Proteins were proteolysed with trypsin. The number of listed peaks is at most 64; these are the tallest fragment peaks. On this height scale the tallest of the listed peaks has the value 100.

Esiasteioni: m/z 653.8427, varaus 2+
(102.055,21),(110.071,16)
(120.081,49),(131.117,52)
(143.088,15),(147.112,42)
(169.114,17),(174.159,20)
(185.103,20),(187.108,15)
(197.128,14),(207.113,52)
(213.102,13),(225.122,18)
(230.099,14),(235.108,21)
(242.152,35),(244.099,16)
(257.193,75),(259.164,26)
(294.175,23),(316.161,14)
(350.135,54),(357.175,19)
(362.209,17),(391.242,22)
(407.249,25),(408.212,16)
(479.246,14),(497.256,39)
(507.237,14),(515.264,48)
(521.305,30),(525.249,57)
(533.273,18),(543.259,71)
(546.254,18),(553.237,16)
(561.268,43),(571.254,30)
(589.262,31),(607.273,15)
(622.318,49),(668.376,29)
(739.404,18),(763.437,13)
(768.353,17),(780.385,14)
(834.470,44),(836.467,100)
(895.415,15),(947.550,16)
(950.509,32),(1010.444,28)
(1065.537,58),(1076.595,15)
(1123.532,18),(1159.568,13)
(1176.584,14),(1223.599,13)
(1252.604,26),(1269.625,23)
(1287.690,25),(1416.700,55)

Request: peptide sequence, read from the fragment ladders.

Precursor at m/z 653.8427 and 2+, hence neutral mass 1305.671 Da.

y ladder as read from the C-terminus, with water plus a proton (19.018) as the base:
y1 147.112: +128.094 = K
y2 294.175: +147.063 = F
y4 521.305: +227.130 = a gap that could be A + R, or L/I + N, or Q + V
y5 668.376: +147.071 = F
y6 739.404: +71.028 = A
y7 836.467: +97.063 = P
y8 950.509: +114.042 = N
y9 1065.537: +115.028 = D
MH+ minus the last y ion: 241.14 = a gap that could be L/I + Q

b ladder, starting at 1.007 for a proton, read from the N-terminus:
b2 242.152: +241.145 = a gap that could be L/I + Q
b3 357.175: +115.023 = D

Sequence with mass gaps: <gap 241.145>DNPAF<gap 227.130>FK.

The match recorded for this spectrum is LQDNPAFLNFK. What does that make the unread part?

LQ accounts for the 241.145 gap (calc. 241.143).
LN accounts for the 227.130 gap (calc. 227.127).
The peptide's calculated mass is 1305.672 Da.

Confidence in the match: 0.99
Assignments:
ion	m/z
F immonium	120.081
y1+	147.112
b2-NH3+	225.122
b2+	242.152
y2+	294.175
b3+	357.175
y4+	521.305
y9++	533.273
y5+	668.376
y6+	739.404
b7-H2O+	768.353
y7+	836.467
y8+	950.509
y9+	1065.537
y10-NH3+	1176.584
Apparently also in the isolation window: SFDVPPPVIDDASPYSQK [z=3] - b2+ 235.108, b3+ 350.135, b5+ 546.254, y5+ 622.318, y7+ 780.385, y8+ 895.415, y9+ 1010.444, y10+ 1123.532, y13+ 1416.700